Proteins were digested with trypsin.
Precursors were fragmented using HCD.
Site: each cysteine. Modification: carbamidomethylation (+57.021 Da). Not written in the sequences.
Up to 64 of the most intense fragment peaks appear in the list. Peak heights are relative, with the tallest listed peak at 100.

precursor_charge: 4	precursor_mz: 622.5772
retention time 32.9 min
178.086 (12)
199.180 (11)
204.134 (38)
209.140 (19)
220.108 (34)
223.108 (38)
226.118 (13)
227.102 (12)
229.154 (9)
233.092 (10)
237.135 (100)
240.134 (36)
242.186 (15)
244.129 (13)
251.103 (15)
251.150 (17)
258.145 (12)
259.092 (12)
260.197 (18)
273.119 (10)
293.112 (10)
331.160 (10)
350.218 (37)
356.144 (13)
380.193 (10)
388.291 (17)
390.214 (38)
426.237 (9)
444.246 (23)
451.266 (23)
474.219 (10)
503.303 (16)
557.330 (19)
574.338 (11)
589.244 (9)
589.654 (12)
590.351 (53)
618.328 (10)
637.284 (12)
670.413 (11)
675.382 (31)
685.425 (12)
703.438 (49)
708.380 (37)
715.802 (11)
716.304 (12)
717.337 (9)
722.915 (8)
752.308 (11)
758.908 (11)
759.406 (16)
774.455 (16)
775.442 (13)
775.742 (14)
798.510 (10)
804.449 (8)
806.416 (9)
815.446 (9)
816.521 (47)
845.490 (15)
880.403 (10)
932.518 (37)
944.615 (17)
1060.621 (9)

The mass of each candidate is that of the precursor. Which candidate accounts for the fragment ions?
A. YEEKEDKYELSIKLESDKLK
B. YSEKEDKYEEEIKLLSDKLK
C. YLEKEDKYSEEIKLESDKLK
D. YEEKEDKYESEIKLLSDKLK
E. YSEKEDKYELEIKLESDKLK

Chosen: B (YSEKEDKYEEEIKLLSDKLK). Matched ions (b and y): 4 for A, 13 for B, 3 for C, 8 for D and 9 for E.

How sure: 0.99
Peaks accounted for: 223.108 a2, 233.092 b2-H2O, 242.186 y2-H2O, 251.103 b2, 260.197 y2, 331.160 int(SDK), 388.291 y3, 444.246 int(LSDK), 474.219 int(SEKE), 590.351 y5, 618.328 precursor-NH3 4+, 637.284 b5, 685.425 y6-H2O, 703.438 y6, 715.802 b11 2+, 716.304 b11 2+ 13C, 722.915 y12 2+, 752.308 b6, 798.510 y7-H2O, 804.449 y13 2+, 816.521 y7, 880.403 b7, 944.615 y8